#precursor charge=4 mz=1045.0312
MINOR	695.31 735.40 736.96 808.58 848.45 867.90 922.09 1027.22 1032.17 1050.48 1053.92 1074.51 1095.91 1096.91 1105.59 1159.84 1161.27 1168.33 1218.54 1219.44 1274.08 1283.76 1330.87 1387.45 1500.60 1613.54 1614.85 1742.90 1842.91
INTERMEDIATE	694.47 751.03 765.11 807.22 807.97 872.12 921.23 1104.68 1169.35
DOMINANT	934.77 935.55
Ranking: {"(tmt)-EFFVDDFEELLEVQQPDPNQPK(tmt)PEGSETSVLR": "strong, 90%"}
Modified residues: a TMT 6/10/11-plex tag on the N-terminus and a TMT 6/10/11-plex tag on K22; Calculated mass: 4176.0945 Da; Intensity explained: 52%; Backbone bonds with an ion: 7 of 31; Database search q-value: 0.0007; Protein: Disco-interacting protein 2 homolog A (DIP2A, Q14689); Position in protein: 290-321; Organism: Homo sapiens; Neutral mass: 4176.096 Da; Stretches of unproven order: E1-L10, L11-E12, V13-Q14, Q15-D17, P18-Q20, P21-K22, P23-E24, G25-R32
Labelled peaks:
694.47 b(9)^2 or y(17)^3
736.96 y(18)^3
751.03 b(10)^2
765.11 y(12)^2
848.45 y(8)
872.12 b(12)^2
934.77 y(15)^2
1074.51 y(10)
1104.68 y(18)^2
1500.60 b(10)
1742.90 b(12)

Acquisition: The specimen is from Homo sapiens. Protease: trypsin. The instrument in this experiment was Orbitrap Fusion Lumos; ions were fragmented by CID. The fragment scans are low resolution (about ±0.5 m/z).